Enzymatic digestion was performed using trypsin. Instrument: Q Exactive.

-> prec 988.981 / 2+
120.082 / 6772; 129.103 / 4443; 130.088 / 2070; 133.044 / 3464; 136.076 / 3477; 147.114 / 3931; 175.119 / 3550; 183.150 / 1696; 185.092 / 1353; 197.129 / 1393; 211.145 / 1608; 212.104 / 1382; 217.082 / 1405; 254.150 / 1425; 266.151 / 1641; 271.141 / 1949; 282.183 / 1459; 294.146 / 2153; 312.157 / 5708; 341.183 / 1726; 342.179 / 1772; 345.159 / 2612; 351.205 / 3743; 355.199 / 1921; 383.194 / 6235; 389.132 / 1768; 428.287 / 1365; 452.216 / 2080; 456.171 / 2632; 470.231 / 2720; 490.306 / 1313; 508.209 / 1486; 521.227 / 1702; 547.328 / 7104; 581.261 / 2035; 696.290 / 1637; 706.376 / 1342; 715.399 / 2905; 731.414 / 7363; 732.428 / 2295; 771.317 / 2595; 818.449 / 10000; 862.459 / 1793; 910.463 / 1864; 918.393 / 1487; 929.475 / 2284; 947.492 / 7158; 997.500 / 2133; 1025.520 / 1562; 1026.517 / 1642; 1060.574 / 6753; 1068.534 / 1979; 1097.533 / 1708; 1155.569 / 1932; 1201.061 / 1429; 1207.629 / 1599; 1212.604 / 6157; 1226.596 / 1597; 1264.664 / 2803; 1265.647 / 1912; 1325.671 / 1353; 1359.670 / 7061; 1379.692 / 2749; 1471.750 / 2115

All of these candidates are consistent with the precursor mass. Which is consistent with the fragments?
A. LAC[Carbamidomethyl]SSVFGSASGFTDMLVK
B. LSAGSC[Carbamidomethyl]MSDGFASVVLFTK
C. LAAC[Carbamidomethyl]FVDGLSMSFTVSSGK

Answer: A, LAC[Carbamidomethyl]SSVFGSASGFTDMLVK.

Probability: 99%
Marked peaks:
120.08	imm F
129.10	y1-H2O
130.09	y1-NH3
133.04	imm C(cam)
147.11	y1
345.16	b3
490.31	y4
706.38	y6
910.46	y8
997.50	y9
1068.53	y10
1155.57	y11
1212.60	y12
1359.67	y13